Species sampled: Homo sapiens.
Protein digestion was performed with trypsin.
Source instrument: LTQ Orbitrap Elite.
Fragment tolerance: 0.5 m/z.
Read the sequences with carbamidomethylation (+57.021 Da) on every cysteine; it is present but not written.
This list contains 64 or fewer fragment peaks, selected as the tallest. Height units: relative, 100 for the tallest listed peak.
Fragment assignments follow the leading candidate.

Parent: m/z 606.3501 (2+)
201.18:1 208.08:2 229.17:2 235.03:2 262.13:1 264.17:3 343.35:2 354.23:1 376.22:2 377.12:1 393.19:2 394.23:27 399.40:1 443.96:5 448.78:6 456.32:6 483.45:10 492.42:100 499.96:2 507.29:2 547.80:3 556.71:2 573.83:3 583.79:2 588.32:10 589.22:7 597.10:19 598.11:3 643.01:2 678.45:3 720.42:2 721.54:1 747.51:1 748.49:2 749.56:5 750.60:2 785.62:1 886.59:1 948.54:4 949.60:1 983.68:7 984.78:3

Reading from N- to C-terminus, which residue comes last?
That is lysine (K).

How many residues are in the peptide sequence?
Residue count: 11.

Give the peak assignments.
mz,ion
264.17,y2
678.45,y6
749.56,y7
443.96,y8++
983.68,y9
492.42,y9++
748.49,b7
948.54,b9
376.22,y3-NH3
483.45,y9-H2O++
201.18,a2
720.42,a7
597.10,prec-H2O++
750.60,y7 13C
949.60,b9 13C
984.78,y9 13C

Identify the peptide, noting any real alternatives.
{"VEPHATIAEIK[Label:2H(4)]": "99%"}

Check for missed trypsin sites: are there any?
None were missed.

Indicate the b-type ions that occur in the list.
b7 and b9.

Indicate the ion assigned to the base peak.
Peak m/z 492.42 -> y9++: the last 9 residues (PHATIAEIK), charge 2+.